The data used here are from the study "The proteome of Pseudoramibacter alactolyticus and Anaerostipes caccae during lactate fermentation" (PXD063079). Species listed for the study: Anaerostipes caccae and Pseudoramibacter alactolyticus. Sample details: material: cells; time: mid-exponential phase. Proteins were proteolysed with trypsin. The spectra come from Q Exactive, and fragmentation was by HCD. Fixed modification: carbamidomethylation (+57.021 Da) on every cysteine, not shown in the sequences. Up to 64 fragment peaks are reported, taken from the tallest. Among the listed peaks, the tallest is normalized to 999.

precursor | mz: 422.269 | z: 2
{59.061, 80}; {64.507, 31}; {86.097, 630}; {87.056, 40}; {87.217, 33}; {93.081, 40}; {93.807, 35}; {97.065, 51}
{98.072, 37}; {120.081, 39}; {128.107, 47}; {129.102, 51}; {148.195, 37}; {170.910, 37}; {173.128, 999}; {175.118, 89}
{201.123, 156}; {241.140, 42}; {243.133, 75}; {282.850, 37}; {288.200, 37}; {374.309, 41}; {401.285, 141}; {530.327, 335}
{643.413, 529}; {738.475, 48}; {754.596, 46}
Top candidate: SIIELLR - secure, 99%
Formula: C38H70N10O11; Calculated monoisotopic mass: 842.5226 Da; Backbone bonds with an ion: 5 of 6; Taxon: Pseudoramibacter alactolyticus
Identified fragments: 175.12: y1 | 288.20: y2 | 401.29: y3 | 530.33: y4 | 643.41: y5 | 201.12: b2 | 738.48: y6-H2O | 173.13: a2 | 243.13: int IE | 86.10: L/I immonium